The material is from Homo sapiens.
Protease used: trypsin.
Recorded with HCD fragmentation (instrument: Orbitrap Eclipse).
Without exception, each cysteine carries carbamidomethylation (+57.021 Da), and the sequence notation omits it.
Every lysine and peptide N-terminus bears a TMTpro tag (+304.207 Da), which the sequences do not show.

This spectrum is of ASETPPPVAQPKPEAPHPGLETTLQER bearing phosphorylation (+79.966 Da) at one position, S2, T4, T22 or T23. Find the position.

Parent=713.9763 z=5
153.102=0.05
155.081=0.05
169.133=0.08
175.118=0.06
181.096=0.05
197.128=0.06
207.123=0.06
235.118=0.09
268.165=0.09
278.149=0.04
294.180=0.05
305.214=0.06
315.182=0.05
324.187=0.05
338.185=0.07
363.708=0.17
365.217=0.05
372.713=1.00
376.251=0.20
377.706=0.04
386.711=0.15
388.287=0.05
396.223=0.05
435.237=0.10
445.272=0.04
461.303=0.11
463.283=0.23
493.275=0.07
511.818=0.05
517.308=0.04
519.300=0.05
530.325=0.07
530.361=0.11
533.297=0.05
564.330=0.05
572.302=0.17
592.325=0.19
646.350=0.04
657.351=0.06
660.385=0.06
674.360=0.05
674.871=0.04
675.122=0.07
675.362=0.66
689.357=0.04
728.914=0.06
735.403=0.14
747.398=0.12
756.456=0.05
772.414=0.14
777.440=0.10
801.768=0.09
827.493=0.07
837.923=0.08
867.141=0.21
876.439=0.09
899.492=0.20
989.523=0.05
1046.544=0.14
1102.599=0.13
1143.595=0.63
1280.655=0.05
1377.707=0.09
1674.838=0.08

With the modification on T4 there is a fit to b2 at 463.283 and b3 at 592.325; with it on S2 there is not. When tested against y21(3+) at 867.141, y22(3+) at 899.492 and y10 at 1143.595, the placement at T4 holds and the placement at T22 does not. There is a fit between y21(3+) at 867.141, y22(3+) at 899.492 and y10 at 1143.595 and T4, and none between y21(3+) at 867.141, y22(3+) at 899.492 and y10 at 1143.595 and T23. The site turns out to be T4: ASET(ph)PPPVAQPKPEAPHPGLETTLQER.

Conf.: 99%
Fragment assignments: internal PG at 155.081; internal PV-CO at 169.133; y1 at 175.118; internal PV at 197.128; internal PH-CO at 207.123; internal PH at 235.118; internal PVA at 268.165; internal PPV at 294.180; intact tag at 305.214; internal PPVA at 365.217; b1 at 376.251; internal PVAQ at 396.223; b2-H2O at 445.272; b2 at 463.283; internal PPVAQ at 493.275; internal PK at 530.361; a3 at 564.330; y10(2+) at 572.302; b3 at 592.325; y5 at 646.350; b4-H3PO4 at 675.362; y12(2+) at 689.357; y17(3+) at 735.403; y6 at 747.398; internal PKPE at 756.456; b5-H3PO4 at 772.414; y19(3+) at 801.768; internal PKPEA at 827.493; y15(2+) at 837.923; y21(3+) at 867.141; y7 at 876.439; y22(3+) at 899.492; y8 at 989.523; y9 at 1046.544; y17(2+) at 1102.599; y10 at 1143.595; y11 at 1280.655; y12 at 1377.707; y15 at 1674.838